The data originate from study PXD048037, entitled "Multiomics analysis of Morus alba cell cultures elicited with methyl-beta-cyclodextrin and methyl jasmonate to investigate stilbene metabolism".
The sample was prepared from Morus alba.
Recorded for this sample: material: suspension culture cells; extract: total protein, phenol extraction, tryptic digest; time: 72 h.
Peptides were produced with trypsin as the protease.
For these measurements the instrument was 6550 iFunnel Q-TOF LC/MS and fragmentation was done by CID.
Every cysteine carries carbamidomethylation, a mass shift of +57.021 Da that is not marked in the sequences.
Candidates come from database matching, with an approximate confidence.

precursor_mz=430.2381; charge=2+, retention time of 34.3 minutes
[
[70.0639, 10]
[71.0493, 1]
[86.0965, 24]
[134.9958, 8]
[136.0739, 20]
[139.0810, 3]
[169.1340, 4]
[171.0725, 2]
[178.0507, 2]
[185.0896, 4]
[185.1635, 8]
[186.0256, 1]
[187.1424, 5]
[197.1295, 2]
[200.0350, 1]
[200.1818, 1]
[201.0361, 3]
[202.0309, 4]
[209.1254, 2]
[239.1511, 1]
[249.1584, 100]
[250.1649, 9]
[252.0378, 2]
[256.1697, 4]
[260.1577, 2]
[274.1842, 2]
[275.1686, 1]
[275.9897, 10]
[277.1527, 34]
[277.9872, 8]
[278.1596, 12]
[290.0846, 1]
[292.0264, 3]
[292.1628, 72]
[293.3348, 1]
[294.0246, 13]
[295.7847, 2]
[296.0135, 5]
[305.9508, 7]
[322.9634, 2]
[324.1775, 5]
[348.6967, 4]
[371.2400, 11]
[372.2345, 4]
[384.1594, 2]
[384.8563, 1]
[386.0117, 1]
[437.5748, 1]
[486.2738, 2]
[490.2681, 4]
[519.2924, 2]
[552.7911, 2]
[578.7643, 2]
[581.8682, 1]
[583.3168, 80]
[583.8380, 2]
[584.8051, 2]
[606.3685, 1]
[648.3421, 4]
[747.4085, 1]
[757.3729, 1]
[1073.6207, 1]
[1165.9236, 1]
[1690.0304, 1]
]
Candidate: YIPDPVR (confidence 0.80)
Precursor neutral mass: 858.462 Da
Ion assignments: immonium P at 70.0639 | immonium L/I at 86.0965 | immonium Y at 136.0739 | int(PV-CO) at 169.1340 | int(PV) at 197.1295 | a(2)+ at 249.1584 | y(2)+ at 274.1842 | b(2)+ at 277.1527 | y(5)++ at 292.1628 | y(3)+ at 371.2400 | y(4)+ at 486.2738 | y(5)+ at 583.3168